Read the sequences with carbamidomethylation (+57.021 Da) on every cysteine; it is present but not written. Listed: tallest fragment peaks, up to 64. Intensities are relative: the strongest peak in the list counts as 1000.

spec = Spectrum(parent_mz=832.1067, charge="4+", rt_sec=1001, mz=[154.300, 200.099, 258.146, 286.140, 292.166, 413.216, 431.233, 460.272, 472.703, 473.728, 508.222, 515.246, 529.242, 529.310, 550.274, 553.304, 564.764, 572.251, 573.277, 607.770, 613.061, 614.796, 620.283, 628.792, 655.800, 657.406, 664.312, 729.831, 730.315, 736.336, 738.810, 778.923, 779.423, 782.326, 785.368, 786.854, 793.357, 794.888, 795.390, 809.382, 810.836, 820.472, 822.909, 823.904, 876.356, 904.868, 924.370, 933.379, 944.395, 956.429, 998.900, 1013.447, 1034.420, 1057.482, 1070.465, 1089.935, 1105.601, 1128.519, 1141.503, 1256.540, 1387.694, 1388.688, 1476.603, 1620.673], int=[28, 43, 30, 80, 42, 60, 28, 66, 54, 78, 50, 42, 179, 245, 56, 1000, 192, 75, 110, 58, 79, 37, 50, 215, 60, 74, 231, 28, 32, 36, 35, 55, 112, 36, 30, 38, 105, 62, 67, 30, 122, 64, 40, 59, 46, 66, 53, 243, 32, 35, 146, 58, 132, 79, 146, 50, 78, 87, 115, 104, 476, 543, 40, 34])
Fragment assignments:
* 413.216 = y3
* 550.274 = y4
* 736.336 = y6
* 793.357 = y7
* 956.429 = y8
* 1013.447 = y9
* 1070.465 = y10
* 785.368 = b7
* 1057.482 = b10
* 529.242 = b10^2+
* 1128.519 = b11
* 564.764 = b11^2+
* 628.792 = b12^2+
* 664.312 = b13^2+
* 729.831 = b14^2+
* 786.854 = b16^2+
* 258.146 = y2-H2O
* 620.283 = b12-NH3^2+
* 655.800 = b13-NH3^2+
Candidate sequences: {"LPGHHDQSGQAQAMGGM(ox)GSGYDGGGYGGEHHEK": "fairly confident, 90%"}
Chemical formula: C136H197N45O50S2
Intensity explained: 25%
Bond coverage: 14 of 32

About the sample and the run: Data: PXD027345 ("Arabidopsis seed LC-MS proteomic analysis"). Organism of origin: Arabidopsis thaliana. The study follows total protein levels in Arabidopsis seeds at five physiological stages of germination: dry seed and 6, 26, 48 and 72 hours after imbibition, each in three biological replicates. The proteome was compared with total and polysome-associated mRNA from the same extracts to test whether changes in polysome association precede changes in protein abundance. Sample conditions: strain: Columbia-0; material: germinating seeds; genotype: wild type; extract: total protein, chloroform/methanol precipitation, tryptic digest. The protein sample was treated with trypsin for digestion. The peptide ions were fragmented by HCD; the mass spectrometer was Q Exactive HF.